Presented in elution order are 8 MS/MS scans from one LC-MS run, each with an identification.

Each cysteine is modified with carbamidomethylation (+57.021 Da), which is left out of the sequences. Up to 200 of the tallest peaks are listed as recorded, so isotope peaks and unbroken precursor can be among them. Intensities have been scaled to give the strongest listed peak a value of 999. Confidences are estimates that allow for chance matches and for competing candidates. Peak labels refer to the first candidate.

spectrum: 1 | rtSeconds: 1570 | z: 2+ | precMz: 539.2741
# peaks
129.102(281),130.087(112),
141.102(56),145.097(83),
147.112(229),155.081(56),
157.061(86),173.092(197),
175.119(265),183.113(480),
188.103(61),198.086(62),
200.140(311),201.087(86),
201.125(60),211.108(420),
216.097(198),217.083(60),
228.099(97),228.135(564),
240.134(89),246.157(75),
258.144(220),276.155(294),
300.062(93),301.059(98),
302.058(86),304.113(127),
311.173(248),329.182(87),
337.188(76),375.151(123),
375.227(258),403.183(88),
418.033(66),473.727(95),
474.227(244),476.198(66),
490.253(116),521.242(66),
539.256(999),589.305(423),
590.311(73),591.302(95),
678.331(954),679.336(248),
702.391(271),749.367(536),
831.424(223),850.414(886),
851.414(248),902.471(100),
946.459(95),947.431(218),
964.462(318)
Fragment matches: y(1) +K at 147.112; y(2) +E at 276.155; y(3) +V at 375.227; y(4) +D at 490.253; y(5) +T at 591.302; y(6) +S at 678.331; y(7) +A at 749.367; y(8) +T at 850.414; y(9) +N at 964.462; b(2) +LN at 228.135; b(3) +T at 329.182; y(1)-H2O at 129.102; y(1)-NH3 at 130.087; y(2)-H2O at 258.144; y(9)-NH3 at 947.431; y(9)-H2O++ at 473.727; b(2)-NH3 at 211.108; b(3)-H2O at 311.173; a(2) at 200.140; int(TA-CO) at 145.097; int(TA-H2O) at 155.081; int(TA) at 173.092; int(NT-CO) at 188.103; int(NT-H2O) at 198.086; int(NT) at 216.097; int(TD) at 217.083; int(STD) at 304.113; int(ASTD) at 375.151; int(STDV) at 403.183; y(6) iso1 at 679.336; y(8) iso1 at 851.414
Call: LNTASTDVEK
Estimated confidence: confident
Theoretical neutral mass: 1076.5350 Da; Share of listed intensity explained: 65%; Bonds covered: 9 of 9

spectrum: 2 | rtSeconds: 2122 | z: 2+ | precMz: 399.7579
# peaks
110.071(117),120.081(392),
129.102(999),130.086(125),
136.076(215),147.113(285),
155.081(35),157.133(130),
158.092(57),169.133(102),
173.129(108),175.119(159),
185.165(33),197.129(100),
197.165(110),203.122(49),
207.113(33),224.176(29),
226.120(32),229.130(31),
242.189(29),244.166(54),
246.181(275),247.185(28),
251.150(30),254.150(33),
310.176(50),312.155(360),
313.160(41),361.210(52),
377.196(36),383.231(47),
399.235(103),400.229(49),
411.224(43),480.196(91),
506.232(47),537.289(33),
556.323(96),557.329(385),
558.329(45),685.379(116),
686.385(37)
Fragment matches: y(1) +K at 147.113; y(2) +V at 246.181; y(3) +D at 361.210; y(5) +PV at 557.329; b(2) +KL at 242.189; y(1)-H2O at 129.102; y(1)-NH3 at 130.086; b(2)-H2O at 224.176; int(PVD) at 312.155; int(PVDV) at 411.224; y(2) iso1 at 247.185; int(PVD) iso1 at 313.160; y(5) iso1 at 558.329
Call: KLPVDVK
Estimated confidence: fairly confident
Theoretical neutral mass: 797.5011 Da; Share of listed intensity explained: 52%; Bonds covered: 4 of 6

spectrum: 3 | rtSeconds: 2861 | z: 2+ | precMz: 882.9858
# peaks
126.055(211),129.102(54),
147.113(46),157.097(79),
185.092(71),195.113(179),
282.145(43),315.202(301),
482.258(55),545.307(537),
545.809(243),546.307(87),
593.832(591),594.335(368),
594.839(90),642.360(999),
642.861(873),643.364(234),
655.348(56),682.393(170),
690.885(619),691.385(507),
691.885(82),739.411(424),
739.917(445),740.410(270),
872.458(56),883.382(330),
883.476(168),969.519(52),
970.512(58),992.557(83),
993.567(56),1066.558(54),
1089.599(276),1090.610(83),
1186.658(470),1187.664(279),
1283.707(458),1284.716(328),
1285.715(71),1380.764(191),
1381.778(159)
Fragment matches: y(1) +K at 147.113; y(3) +PA at 315.202; y(8) at 682.393; y(12) at 992.557; y(13) +P at 1089.599; y(13)++ at 545.307; y(14) +P at 1186.658; y(14)++ at 593.832; y(15) +P at 1283.707; y(15)++ at 642.360; y(16) +P at 1380.764; y(16)++ at 690.885; y(17)++ +P at 739.411; b(5) at 482.258; y(1)-H2O at 129.102; int(SP-CO) at 157.097; int(SP) at 185.092; int(PP) at 195.113; int(SPP) at 282.145; y(13)++ iso1 at 545.809; y(13)++ iso2 at 546.307; y(14)++ iso1 at 594.335; y(14)++ iso2 at 594.839; y(15)++ iso1 at 642.861; y(15)++ iso2 at 643.364; y(16)++ iso1 at 691.385; y(16)++ iso2 at 691.885; y(17)++ iso1 at 739.917; y(12) iso1 at 993.567; y(13) iso1 at 1090.610; y(14) iso1 at 1187.664; y(15) iso1 at 1284.716; y(15) iso2 at 1285.715; y(16) iso1 at 1381.778
Call: SISPPPPPPAAAPAAGAPAK
Estimated confidence: fairly confident
Theoretical neutral mass: 1763.9570 Da; Share of listed intensity explained: 88%; Bonds covered: 9 of 19

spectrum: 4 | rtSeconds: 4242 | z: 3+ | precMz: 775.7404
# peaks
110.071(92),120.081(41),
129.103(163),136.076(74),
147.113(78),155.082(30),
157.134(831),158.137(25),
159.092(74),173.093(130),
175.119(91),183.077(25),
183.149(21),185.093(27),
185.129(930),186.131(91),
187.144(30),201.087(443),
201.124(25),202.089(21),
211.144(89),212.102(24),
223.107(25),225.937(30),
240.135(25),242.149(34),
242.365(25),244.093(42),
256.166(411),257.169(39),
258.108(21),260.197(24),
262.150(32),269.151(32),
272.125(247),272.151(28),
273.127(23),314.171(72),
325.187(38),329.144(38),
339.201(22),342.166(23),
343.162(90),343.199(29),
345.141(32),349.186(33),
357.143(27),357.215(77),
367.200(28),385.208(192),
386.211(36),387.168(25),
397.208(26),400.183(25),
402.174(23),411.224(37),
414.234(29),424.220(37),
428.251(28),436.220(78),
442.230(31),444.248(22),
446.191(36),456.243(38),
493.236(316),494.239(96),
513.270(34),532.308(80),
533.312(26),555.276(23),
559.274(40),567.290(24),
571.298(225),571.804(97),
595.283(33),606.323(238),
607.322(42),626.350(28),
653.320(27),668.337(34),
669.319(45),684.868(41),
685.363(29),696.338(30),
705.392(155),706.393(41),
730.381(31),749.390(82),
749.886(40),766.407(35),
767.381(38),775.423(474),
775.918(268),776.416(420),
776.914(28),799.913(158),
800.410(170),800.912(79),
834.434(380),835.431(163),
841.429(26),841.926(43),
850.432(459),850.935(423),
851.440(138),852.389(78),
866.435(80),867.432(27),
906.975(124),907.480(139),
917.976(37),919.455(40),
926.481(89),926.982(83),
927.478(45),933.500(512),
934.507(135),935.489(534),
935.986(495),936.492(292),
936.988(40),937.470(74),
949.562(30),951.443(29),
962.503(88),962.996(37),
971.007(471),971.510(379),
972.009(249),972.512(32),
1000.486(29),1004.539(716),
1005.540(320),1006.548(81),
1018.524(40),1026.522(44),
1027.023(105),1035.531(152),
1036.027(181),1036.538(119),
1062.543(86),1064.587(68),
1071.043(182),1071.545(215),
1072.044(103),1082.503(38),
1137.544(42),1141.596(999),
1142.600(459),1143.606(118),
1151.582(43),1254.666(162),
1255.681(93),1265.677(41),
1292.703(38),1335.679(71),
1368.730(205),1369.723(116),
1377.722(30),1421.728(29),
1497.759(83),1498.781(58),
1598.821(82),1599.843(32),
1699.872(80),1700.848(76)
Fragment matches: y(1) +R at 175.119; y(2) +S at 262.150; y(3) +S at 349.186; y(4) +S at 436.220; y(5) +G at 493.236; y(6) +I at 606.323; y(7) +V at 705.392; y(8) +E at 834.434; y(9) +V at 933.500; y(10) +A at 1004.539; y(11) +H at 1141.596; y(11)++ at 571.298; y(12) +I at 1254.666; y(13) +N at 1368.730; y(13)++ at 684.868; y(14) +E at 1497.759; y(14)++ at 749.390; y(15) +T at 1598.821; y(15)++ at 799.913; y(16) +T at 1699.872; y(16)++ at 850.432; y(17)++ +L at 906.975; y(18)++ +G at 935.489; y(19)++ +A at 971.007; y(20)++ +E at 1035.531; y(21)++ +A at 1071.043; b(2) +AL at 185.129; b(3) +A at 256.166; b(4) +E at 385.208; b(5) +A at 456.243; b(6) +G at 513.270; b(7) +L at 626.350; y(16)-H2O++ at 841.429; y(16)-NH3++ at 841.926; y(18)-H2O++ at 926.481; y(19)-NH3++ at 962.503; y(20)-H2O++ at 1026.522; y(20)-NH3++ at 1027.023; y(21)-NH3++ at 1062.543; b(4)-H2O at 367.200; a(2) at 157.134; a(4) at 357.215; a(5) at 428.251; int(AE-CO) at 173.093; int(AE-H2O) at 183.077; int(AE) at 201.087; int(AGL) at 242.149; int(EN) at 244.093; int(EAG) at 258.108; int(AEA) at 272.125; int(LAE) at 314.171; int(AEAG) at 329.144; int(AGLT) at 343.199; int(TEN) at 345.141; int(TTEN) at 446.191; int(ENIH) at 494.239; H immonium at 110.071; a(2) iso1 at 158.137; b(2) iso1 at 186.131; int(AE) iso1 at 202.089; b(3) iso1 at 257.169; int(AEA) iso1 at 273.127; b(4) iso1 at 386.211; y(11)++ iso1 at 571.804; y(6) iso1 at 607.322; y(13)++ iso1 at 685.363; y(7) iso1 at 706.393; y(14)++ iso1 at 749.886; y(15)++ iso1 at 800.410; y(15)++ iso2 at 800.912; y(8) iso1 at 835.431; y(16)++ iso1 at 850.935; y(16)++ iso2 at 851.440; y(17)++ iso1 at 907.480; y(18)-H2O++ iso1 at 926.982; y(18)-H2O++ iso2 at 927.478; y(9) iso1 at 934.507; y(18)++ iso1 at 935.986; y(18)++ iso2 at 936.492; y(18)++ iso3 at 936.988; y(19)-NH3++ iso1 at 962.996; y(19)++ iso1 at 971.510; y(19)++ iso2 at 972.009; y(19)++ iso3 at 972.512; y(10) iso1 at 1005.540; y(10) iso2 at 1006.548; y(20)++ iso1 at 1036.027; y(21)++ iso1 at 1071.545; y(21)++ iso2 at 1072.044; y(11) iso1 at 1142.600; y(11) iso2 at 1143.606; y(13) iso1 at 1369.723
Call: ALAEAGLTTENIHAVEVIGSSSR
Estimated confidence: confident
Theoretical neutral mass: 2324.1972 Da; Share of listed intensity explained: 79%; Bonds covered: 21 of 22

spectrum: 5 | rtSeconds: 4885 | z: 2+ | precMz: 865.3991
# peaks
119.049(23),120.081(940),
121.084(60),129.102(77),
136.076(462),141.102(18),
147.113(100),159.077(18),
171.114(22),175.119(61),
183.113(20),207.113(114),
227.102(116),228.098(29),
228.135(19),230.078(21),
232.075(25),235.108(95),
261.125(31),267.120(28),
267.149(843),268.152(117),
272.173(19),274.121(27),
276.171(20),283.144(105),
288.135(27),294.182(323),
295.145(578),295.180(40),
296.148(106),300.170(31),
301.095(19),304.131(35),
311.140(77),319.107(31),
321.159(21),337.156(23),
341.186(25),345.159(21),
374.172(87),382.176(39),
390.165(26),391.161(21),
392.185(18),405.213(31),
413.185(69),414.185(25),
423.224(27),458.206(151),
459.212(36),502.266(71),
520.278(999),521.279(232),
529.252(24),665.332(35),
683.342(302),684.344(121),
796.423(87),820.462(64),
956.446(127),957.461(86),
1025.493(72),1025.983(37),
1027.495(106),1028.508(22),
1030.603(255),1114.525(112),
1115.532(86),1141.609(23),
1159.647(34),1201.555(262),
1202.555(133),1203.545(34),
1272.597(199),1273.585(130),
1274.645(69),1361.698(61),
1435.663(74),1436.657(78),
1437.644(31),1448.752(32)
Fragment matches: y(1) +K at 147.113; y(2) +F at 294.182; y(3) +E at 423.224; y(4) +P at 520.278; y(5) +Y at 683.342; y(6) +I at 796.423; y(7) +C at 956.446; y(8) +A at 1027.495; y(9) +S at 1114.525; y(10) +S at 1201.555; y(11) +A at 1272.597; y(12) +Y at 1435.663; b(2) +FF at 295.145; b(3) +Y at 458.206; b(4) +A at 529.252; y(1)-H2O at 129.102; y(2)-H2O at 276.171; y(3)-H2O at 405.213; y(4)-H2O at 502.266; y(5)-H2O at 665.332; a(2) at 267.149; int(AS) at 159.077; int(YA-CO) at 207.113; int(PE) at 227.102; int(AC) at 232.075; int(YA) at 235.108; int(YP) at 261.125; int(CI) at 274.121; int(FY-CO) at 283.144; int(SAC-H2O) at 301.095; int(FY) at 311.140; int(SAC) at 319.107; int(ACI) at 345.159; int(PEF) at 374.172; int(FYA) at 382.176; int(YPE) at 390.165; F immonium at 120.081; Y immonium at 136.076; F immonium iso1 at 121.084; a(2) iso1 at 268.152; b(2) iso1 at 296.148; b(3) iso1 at 459.212; y(4) iso1 at 521.279; y(5) iso1 at 684.344; y(9) iso1 at 1115.532; y(10) iso1 at 1202.555; y(12) iso1 at 1436.657
Call: FFYASSACIYPEFK
Estimated confidence: confident
Theoretical neutral mass: 1728.7858 Da; Share of listed intensity explained: 83%; Bonds covered: 12 of 13

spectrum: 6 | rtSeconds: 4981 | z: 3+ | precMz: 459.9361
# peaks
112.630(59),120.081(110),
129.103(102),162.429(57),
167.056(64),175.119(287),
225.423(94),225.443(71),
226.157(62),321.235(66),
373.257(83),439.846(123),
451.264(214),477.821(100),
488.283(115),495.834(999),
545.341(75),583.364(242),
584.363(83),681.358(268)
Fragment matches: y(1) +R at 175.119; y(3) +VV at 373.257; y(4) +D at 488.283; b(5) at 545.341; y(5)-H2O at 583.364; F immonium at 120.081; y(5)-H2O iso1 at 584.363
Call: KLFGVTMLDVVR
Estimated confidence: fairly confident
Theoretical neutral mass: 1376.7850 Da; Share of listed intensity explained: 30%; Bonds covered: 4 of 11

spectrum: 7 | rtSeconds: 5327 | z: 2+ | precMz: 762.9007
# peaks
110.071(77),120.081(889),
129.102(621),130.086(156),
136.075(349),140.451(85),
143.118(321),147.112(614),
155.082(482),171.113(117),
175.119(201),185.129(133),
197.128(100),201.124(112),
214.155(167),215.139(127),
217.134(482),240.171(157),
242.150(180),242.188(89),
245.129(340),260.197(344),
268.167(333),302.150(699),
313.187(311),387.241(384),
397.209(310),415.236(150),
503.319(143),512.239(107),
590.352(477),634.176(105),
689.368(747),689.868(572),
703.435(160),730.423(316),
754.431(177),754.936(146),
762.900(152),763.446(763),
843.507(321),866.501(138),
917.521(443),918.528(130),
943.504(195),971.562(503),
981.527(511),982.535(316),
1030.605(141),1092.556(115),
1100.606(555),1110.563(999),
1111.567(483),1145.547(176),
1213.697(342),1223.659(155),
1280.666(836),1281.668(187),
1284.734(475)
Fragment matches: y(1) +K at 147.112; y(2) +L at 260.197; y(5) +SGV at 503.319; y(6) +S at 590.352; y(7) +I at 703.435; y(8) +Y at 866.501; y(9) +D at 981.527; y(10) +E at 1110.563; y(11) +I at 1223.659; y(12) +G at 1280.666; y(13)++ +P at 689.368; b(2) +FP at 245.129; b(3) +G at 302.150; b(4) +I at 415.236; y(1)-H2O at 129.102; y(1)-NH3 at 130.086; y(2)-H2O at 242.188; y(10)-H2O at 1092.556; a(2) at 217.134; a(4) at 387.241; parent++ at 762.900; int(GI-CO) at 143.118; int(PG) at 155.082; int(GI) at 171.113; int(IS) at 201.124; int(PGI) at 268.167; int(PGIE) at 397.209; int(PGIED) at 512.239; F immonium at 120.081; Y immonium at 136.075; y(13)++ iso1 at 689.868; y(9) iso1 at 982.535; y(10) iso1 at 1111.567; y(12) iso1 at 1281.668
Call: FPGIEDYISSGVLK
Estimated confidence: confident
Theoretical neutral mass: 1523.7872 Da; Share of listed intensity explained: 67%; Bonds covered: 11 of 13

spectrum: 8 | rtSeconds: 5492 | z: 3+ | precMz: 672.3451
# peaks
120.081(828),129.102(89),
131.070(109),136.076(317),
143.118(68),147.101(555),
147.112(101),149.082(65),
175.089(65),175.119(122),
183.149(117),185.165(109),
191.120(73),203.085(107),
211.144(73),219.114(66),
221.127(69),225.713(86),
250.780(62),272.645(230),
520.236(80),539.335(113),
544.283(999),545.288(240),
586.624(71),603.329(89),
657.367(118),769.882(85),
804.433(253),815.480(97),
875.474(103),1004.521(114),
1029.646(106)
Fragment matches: y(1) +R at 175.119; y(5) at 544.283; y(5)++ at 272.645; y(6) +I at 657.367; y(7) +F at 804.433; y(8) +A at 875.474; y(9) +E at 1004.521; b(2) +FA at 219.114; a(2) at 191.120; int(IP-CO) at 183.149; int(IP) at 211.144; F immonium at 120.081; Y immonium at 136.076; y(5) iso1 at 545.288
Call: FAGGLYTTTVEAFIPNTGR
Estimated confidence: fairly confident
Theoretical neutral mass: 2014.0160 Da; Share of listed intensity explained: 63%; Bonds covered: 7 of 18

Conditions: The sample was taken from Solanum lycopersicum. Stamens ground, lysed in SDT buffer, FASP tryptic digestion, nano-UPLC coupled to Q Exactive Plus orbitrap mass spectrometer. Experimental condition: strain: Micro-Tom; material: stamens from 10 mm floral buds. Protease: trypsin.